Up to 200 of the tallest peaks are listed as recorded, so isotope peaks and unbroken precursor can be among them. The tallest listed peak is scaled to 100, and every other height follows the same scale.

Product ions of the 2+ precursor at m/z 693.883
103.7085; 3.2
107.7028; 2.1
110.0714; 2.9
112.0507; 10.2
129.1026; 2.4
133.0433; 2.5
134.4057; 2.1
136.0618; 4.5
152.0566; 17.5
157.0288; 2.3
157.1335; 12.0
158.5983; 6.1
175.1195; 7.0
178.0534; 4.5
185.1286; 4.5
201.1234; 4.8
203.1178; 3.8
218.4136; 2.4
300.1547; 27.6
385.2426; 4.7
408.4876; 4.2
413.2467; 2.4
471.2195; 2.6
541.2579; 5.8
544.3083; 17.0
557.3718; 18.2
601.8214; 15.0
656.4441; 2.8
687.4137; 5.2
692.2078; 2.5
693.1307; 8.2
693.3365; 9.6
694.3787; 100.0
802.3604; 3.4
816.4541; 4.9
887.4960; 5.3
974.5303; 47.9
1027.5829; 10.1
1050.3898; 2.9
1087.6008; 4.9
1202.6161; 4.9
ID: ALDLSAEEKAAIR
Posterior probability: 99%
Mods: none; Chemical formula: C59H103N17O21; Matched intensity: 42%; Protein match: Ribosome-binding ATPase YchF (ychF, P0ABU3); Precursor neutral mass: 1385.751 Da; Residues the ladder does not order: A1-L2, E8-I12
Peak annotations: 175.1195 y1; 687.4137 y6; 816.4541 y7; 887.4960 y8; 974.5303 y9; 1087.6008 y10; 544.3083 y10++; 1202.6161 y11; 601.8214 y11++; 185.1286 b2; 300.1547 b3; 413.2467 b4; 157.1335 a2; 385.2426 a4; 201.1234 LS internal

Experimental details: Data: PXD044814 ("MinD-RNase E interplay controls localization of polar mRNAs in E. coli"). Source species: Escherichia coli. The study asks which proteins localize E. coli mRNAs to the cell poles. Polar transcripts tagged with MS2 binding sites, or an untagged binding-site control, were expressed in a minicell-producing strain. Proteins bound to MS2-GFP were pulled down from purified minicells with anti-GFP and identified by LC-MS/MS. Conditions of this sample: strain: chi1488 (minicell-producing); material: minicells (cell poles); extract: anti-GFP pull-down of MS2-GFP-bound RNA, on-bead tryptic digest. The enzyme used for digestion was trypsin. The instrument was Q Exactive Plus. Fragments with a clear isotope pattern were recalculated as singly charged ions.